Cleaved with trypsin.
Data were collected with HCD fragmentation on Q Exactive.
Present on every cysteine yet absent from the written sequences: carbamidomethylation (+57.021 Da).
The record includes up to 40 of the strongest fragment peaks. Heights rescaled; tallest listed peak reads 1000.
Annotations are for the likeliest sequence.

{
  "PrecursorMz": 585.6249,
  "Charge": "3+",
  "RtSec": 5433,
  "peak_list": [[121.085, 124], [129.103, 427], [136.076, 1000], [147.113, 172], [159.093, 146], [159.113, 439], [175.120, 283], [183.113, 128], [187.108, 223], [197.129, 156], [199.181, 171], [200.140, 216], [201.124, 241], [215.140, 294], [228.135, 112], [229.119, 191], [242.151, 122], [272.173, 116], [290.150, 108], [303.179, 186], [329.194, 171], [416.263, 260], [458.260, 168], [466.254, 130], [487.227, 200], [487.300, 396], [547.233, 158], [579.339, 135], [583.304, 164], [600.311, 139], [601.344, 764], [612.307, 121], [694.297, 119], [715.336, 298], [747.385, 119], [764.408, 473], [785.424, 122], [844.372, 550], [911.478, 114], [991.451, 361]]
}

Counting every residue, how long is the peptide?
Peptide length = 14 residues.

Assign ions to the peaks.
[(175.120, "y1 +R"), (303.179, "y2 +Q"), (416.263, "y3 +L"), (487.300, "y4 +A"), (601.344, "y5 +N"), (764.408, "y6 +Y"), (911.478, "y7 +F"), (487.227, "b4"), (600.311, "b5 +I"), (715.336, "b6 +D"), (991.451, "b8 +EF"), (747.385, "y6-NH3"), (200.140, "int(NI-CO)"), (201.124, "int(ID-CO)"), (228.135, "int(NI)"), (229.119, "int(ID)"), (242.151, "int(LQ)"), (136.076, "imm. Y")]

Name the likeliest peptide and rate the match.
TRDNIDEFYNALQR
Match confidence: 99%

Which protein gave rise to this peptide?
Uncharacterized protein (NEMVEDRAFT_v1g244297, A7SCG8), residues 146 to 159.

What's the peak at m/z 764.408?
The signal at m/z 764.408 is annotated y6: the last 6 residues (YNALQR), charge 1+.